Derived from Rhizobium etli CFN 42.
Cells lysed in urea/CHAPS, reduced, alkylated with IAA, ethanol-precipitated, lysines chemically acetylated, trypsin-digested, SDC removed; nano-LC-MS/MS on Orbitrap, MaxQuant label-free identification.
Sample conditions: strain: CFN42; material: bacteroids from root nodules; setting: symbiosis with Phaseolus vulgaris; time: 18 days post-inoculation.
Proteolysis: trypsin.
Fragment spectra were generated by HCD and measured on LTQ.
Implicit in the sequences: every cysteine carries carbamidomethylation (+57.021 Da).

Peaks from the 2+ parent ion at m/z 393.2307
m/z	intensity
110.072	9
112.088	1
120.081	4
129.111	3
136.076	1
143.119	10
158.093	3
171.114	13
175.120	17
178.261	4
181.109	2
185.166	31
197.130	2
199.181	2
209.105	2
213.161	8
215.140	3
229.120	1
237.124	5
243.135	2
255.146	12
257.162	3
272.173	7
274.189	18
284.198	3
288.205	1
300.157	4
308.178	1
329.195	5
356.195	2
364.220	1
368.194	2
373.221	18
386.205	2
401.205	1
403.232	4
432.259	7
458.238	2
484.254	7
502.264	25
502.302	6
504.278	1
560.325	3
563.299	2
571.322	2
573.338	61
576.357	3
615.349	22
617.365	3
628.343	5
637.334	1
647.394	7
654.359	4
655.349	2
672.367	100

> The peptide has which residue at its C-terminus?
Residue: arginine (R).

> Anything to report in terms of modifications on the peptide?
No reportable modification.

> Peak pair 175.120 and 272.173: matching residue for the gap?
The interval measures 97.053 and matches proline (P), residue mass 97.053.

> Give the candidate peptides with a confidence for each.
IGLETPR
Match probability: 0.99

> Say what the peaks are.
y(1) = 175.120, y(2) = 272.173, y(3) = 373.221, y(4) = 502.264, y(5) = 615.349, y(5)^2+ = 308.178, y(6) = 672.367, b(2) = 171.114, b(3) = 284.198, y(1)-NH3 = 158.093, y(2)-NH3 = 255.146, y(3)-NH3 = 356.195, y(4)-H2O = 484.254, y(6)-H2O = 654.359, y(6)-NH3 = 655.349, a(2) = 143.119, internal LE-CO = 215.140, internal LE = 243.135, internal GLE = 300.157, internal GLET = 401.205, immonium R-NH3 = 112.088

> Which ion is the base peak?
The peak at m/z 672.367 belongs to y(6), i.e. the last 6 residues (GLETPR), charge 1+.